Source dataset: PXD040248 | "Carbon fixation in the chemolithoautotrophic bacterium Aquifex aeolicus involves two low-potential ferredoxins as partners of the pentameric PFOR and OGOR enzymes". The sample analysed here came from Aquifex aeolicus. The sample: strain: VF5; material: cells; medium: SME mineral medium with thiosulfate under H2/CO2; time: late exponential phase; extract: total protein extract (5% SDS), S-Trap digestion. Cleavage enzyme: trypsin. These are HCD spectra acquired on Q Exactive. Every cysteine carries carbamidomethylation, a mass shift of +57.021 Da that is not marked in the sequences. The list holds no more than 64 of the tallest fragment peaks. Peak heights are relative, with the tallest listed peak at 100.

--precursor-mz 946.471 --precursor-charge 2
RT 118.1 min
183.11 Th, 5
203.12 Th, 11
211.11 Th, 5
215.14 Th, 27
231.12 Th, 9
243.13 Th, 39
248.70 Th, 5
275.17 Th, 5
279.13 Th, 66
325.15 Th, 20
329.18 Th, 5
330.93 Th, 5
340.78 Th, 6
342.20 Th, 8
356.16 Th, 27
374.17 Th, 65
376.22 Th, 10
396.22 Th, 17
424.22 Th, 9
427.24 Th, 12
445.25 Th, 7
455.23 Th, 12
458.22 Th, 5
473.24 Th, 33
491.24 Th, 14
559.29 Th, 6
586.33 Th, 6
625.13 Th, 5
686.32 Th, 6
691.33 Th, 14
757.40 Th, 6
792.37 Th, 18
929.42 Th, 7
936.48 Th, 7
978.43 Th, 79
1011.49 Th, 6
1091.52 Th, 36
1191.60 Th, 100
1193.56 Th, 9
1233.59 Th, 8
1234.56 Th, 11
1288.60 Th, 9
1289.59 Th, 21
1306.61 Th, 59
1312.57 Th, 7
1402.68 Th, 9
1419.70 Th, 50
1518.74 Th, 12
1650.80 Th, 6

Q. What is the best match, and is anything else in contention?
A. EIMVINTLGETAEDTQK
Est. probability: 0.99

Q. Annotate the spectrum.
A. {"978.43": "y9", "374.17": "b3", "1306.61": "y12", "1419.70": "y13", "243.13": "b2", "1091.52": "y10", "473.24": "b4", "215.14": "a2", "356.16": "b3-H2O", "1289.59": "y12-NH3", "792.37": "y7", "691.33": "y6", "491.24": "y4", "455.23": "b4-H2O", "203.12": "MV-CO internal", "376.22": "y3", "231.12": "MV internal", "1288.60": "y12-H2O", "1402.68": "y13-NH3", "445.25": "a4", "586.33": "b5", "329.18": "INT internal", "275.17": "y2"}